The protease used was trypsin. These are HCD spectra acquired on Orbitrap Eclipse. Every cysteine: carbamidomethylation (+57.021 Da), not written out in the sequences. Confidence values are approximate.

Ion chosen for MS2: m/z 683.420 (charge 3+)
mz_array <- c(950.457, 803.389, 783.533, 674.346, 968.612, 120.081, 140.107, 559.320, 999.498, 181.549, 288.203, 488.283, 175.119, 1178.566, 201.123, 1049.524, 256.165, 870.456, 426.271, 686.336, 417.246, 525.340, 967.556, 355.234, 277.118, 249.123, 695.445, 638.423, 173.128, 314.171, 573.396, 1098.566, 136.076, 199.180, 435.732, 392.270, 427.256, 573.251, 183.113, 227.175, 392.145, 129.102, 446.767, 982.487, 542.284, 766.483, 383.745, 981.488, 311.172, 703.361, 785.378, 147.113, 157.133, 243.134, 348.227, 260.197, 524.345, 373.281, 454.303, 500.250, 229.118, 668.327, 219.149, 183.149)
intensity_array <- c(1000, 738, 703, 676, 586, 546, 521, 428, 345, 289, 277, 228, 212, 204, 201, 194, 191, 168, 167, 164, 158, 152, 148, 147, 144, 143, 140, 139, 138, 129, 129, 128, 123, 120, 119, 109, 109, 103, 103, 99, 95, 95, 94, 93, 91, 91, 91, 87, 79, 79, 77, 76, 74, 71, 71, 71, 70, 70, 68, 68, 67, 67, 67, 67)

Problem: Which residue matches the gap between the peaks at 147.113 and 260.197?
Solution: The separation is 113.084, consistent with leucine or isoleucine (L/I) at residue mass 113.084.

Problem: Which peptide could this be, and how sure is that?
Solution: AK(prop)VAVLGASGGIGQPLSLLLK
ID confidence: 90%

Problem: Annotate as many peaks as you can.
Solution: 147.113 = y1 +K, 260.197 = y2 +L, 373.281 = y3 +L, 573.396 = y5 +SL, 783.533 = y7 +PL, 392.270 = y7^2, 968.612 = y9 +GQ, 256.165 = b2 +AK(prop), 355.234 = b3 +V, 426.271 = b4 +A, 525.340 = b5 +V, 638.423 = b6 +L, 695.445 = b7 +G, 348.227 = b7^2, 766.483 = b8 +A, 383.745 = b8^2, 427.256 = b9^2 +S, 967.556 = b11 +GG, 129.102 = y1-H2O, 446.767 = b10-H2O^2, 454.303 = internal K(prop)VAV, 524.345 = internal PLSLL

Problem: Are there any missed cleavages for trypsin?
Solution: None present.

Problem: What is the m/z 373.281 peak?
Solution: m/z 373.281, ion y3, the last 3 residues (LLK), charge 1+.

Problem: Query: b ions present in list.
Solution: b2, b3, b4, b5, b6, b7, b8, b9 and b11.

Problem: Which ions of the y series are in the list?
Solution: y1, y2, y3, y5, y7 and y9.